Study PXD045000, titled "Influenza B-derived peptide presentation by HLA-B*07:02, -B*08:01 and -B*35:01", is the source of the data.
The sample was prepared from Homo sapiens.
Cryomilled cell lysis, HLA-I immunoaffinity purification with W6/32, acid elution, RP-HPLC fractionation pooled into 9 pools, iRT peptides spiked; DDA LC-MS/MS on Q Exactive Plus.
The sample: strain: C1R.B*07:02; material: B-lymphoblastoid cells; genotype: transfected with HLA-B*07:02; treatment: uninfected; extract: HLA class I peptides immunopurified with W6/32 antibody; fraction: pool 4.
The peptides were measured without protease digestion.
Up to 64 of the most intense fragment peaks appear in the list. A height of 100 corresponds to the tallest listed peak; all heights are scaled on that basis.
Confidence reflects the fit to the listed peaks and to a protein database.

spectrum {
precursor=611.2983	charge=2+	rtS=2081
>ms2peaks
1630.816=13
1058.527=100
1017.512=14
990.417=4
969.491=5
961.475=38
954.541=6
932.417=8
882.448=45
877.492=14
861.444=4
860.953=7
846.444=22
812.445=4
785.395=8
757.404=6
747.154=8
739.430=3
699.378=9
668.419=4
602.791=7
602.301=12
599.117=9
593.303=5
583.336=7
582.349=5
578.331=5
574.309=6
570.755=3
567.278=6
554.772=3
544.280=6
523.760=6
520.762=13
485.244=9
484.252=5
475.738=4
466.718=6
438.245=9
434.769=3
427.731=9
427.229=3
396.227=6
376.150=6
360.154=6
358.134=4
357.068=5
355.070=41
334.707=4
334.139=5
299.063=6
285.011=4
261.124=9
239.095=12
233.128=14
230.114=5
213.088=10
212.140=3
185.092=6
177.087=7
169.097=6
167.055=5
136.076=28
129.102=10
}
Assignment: YPDFSKGHLSA
Posterior probability: 99%
Also possible: nothing close
Mods: none
Elemental formula: C56H80N14O17
Precursor error: -0.4 ppm
Protein match: Tumor necrosis factor alpha-induced protein 2 (TNFAIP2, Q03169)
Position in protein: 604-614
Species: Homo sapiens
Observed mass: 1220.582 Da
Labelled peaks: 1058.527 -> y10 | 961.475 -> y9 | 136.076 -> immonium Y | 846.444 -> y8 | 233.128 -> a2 | 520.762 -> y10-H2O^2 | 213.088 -> PD internal | 261.124 -> b2 | 699.378 -> y7 | 932.417 -> b8 | 602.791 -> prec-NH3^2 | 177.087 -> y2 | 466.718 -> b8^2 | 185.092 -> PD-CO internal | 360.154 -> PDF internal | 376.150 -> b3 | 484.252 -> y5 | 427.229 -> y4